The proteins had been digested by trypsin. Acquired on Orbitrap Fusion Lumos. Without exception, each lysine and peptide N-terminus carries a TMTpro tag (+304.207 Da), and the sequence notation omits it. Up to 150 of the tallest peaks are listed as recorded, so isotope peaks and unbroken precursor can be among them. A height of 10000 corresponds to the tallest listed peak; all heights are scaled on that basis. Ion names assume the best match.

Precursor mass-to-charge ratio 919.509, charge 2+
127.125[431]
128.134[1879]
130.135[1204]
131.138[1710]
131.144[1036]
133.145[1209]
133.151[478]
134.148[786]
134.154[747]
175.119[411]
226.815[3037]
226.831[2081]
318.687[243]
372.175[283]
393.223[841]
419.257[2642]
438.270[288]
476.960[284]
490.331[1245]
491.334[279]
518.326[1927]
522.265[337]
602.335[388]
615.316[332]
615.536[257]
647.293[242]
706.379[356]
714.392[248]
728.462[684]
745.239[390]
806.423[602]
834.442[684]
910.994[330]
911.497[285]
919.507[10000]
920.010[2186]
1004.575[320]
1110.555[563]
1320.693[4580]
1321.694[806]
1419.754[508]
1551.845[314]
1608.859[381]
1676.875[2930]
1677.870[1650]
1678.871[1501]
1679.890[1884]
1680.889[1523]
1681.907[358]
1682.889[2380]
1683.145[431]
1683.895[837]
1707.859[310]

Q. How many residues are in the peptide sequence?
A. Length: 13 residues.

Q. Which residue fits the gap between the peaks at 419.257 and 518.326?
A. The distance between the peaks is 99.069, which fits the residue mass of valine (V), 99.068.

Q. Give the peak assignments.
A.
175.119	y1
393.223	y3
522.265	y4
706.379	y6
834.442	y7
1110.555	y9
1320.693	y11
1419.754	y12
419.257	b1
518.326	b2
728.462	b4
1004.575	b6
490.331	a2
910.994	precursor-NH3 2+
919.507	precursor 2+
615.316	internal PLFEQ
127.125	tag reporter
128.134	tag reporter
130.135	tag reporter
131.138	tag reporter
131.144	tag reporter
133.145	tag reporter
133.151	tag reporter
134.148	tag reporter
134.154	tag reporter
491.334	a2 isotope
911.497	precursor-NH3 2+ isotope
920.010	precursor 2+ isotope
1321.694	y11 isotope

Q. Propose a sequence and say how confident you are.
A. NVPLFEQALEFAR, probability 0.99

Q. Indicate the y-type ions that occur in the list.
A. y1, y3, y4, y6, y7, y9, y11 and y12.

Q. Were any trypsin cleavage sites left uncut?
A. Zero.